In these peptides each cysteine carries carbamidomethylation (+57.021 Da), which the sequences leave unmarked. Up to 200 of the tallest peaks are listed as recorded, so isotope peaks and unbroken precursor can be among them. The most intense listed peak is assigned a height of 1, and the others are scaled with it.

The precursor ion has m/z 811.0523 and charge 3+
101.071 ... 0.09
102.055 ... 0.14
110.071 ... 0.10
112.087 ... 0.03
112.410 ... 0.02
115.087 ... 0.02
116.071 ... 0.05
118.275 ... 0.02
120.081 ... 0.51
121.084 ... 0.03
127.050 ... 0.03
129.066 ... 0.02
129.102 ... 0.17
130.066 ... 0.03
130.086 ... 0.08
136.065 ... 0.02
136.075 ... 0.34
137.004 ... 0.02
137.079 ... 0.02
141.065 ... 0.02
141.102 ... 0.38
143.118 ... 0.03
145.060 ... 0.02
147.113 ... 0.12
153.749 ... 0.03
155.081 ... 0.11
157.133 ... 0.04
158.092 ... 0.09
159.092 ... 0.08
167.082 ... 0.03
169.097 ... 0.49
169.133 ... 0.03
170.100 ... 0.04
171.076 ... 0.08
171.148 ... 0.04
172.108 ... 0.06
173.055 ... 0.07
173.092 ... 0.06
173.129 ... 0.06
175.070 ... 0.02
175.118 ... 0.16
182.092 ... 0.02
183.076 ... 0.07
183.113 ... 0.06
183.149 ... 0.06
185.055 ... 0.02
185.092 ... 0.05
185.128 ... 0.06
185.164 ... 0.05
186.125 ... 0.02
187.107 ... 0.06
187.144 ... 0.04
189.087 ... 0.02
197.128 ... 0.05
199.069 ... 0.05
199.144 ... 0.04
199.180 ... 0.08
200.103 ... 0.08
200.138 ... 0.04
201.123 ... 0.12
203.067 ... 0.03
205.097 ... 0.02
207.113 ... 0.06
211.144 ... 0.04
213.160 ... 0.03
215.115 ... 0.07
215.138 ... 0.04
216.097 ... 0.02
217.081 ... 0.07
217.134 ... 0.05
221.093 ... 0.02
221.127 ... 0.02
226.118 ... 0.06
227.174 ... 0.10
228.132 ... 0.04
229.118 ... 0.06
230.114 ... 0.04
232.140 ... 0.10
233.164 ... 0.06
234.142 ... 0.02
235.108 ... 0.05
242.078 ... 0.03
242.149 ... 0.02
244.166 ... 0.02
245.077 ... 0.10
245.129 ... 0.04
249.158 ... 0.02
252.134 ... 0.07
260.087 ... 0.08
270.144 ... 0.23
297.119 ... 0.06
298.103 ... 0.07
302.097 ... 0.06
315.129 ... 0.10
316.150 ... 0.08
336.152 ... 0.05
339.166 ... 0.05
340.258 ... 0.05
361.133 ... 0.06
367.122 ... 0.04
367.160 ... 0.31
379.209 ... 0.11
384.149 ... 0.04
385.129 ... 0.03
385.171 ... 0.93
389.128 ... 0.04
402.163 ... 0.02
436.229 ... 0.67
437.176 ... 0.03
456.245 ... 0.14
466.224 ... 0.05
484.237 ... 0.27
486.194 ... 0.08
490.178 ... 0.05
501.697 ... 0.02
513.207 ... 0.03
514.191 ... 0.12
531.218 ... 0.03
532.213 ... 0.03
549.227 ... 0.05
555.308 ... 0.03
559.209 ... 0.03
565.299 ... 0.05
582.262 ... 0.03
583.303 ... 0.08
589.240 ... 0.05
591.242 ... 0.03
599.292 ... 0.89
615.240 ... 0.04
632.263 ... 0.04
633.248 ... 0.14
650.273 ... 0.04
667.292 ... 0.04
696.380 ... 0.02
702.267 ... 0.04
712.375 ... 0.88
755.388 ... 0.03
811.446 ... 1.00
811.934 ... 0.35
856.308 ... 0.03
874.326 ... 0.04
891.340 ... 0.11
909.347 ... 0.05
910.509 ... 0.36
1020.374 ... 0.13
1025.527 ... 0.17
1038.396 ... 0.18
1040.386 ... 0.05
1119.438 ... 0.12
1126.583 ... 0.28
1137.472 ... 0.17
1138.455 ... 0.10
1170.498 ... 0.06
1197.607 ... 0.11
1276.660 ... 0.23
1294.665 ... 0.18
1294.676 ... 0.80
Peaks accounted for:
101.071	a(1)+
102.055	imm. E
112.087	imm. R-NH3
120.081	imm. F
121.084	imm. F iso1
127.050	internal SG-H2O
136.075	imm. Y
137.079	imm. Y iso1
141.102	internal PA-CO
145.060	internal SG
155.081	internal AT-H2O
158.092	y(1)-NH3+
169.097	internal PA
169.133	internal VP-CO
170.100	internal PA iso1
171.076	internal TS-H2O
171.148	internal VV-CO
172.108	a(2)+
173.055	internal GD
173.092	internal AT
175.070	internal DS-CO
175.118	y(1)+
182.092	b(2)-H2O+
183.076	b(2)-NH3+
185.055	internal DS-H2O
185.164	internal VL-CO
189.087	internal TS
197.128	internal VP
199.069	internal TD-H2O
199.144	internal VV
200.103	b(2)+
201.123	internal EV-CO
203.067	internal DS
205.097	internal GF
207.113	internal SF-CO
213.160	internal VL
215.115	y(2)-NH3+
217.081	internal TD
221.093	internal YG
229.118	internal EV
232.140	y(2)+
235.108	internal SF
242.078	internal SGD-H2O
245.077	internal DE
252.134	internal PAT-H2O
260.087	internal SGD
270.144	internal PAT
297.119	b(3)-H2O+
298.103	b(3)-NH3+
302.097	internal GDE
315.129	b(3)+
316.150	internal TDV
336.152	internal SFT
361.133	internal TSGD
379.209	y(3)+
384.149	b(4)-H2O+
385.129	b(4)-NH3+
385.171	internal PATD
389.128	internal SGDE
402.163	b(4)+
436.229	y(4)+
484.237	internal PATDV
531.218	b(5)-H2O+
549.227	b(5)+
582.262	y(5)-NH3+
583.303	internal PATDVV
599.292	y(5)+
632.263	b(6)-H2O+
633.248	b(6)-NH3+
650.273	b(6)+
712.375	y(6)+
891.340	b(9)-H2O+
909.347	b(9)+
910.509	y(8)+
1020.374	b(10)-H2O+
1025.527	y(9)+
1038.396	b(10)+
1126.583	y(10)+
1137.472	b(11)+
1197.607	y(11)+
1276.660	y(12)-H2O+
1294.676	y(12)+
Top hit: QADSFTSGDEVPATDVVLYGFGR (99%)
Modified residues: none
Molecular formula: C107H159N27O38
Calculated mass: 2430.1339 Da
Mass error: +0.5 ppm
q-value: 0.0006
Neutral mass: 2430.135 Da
Order not fixed by the main ion series: Q1-A2, S7-D9

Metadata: Protease used: trypsin. What were the spectra measured on? Q Exactive. Charge deconvolution was applied to those fragments whose charge was readable.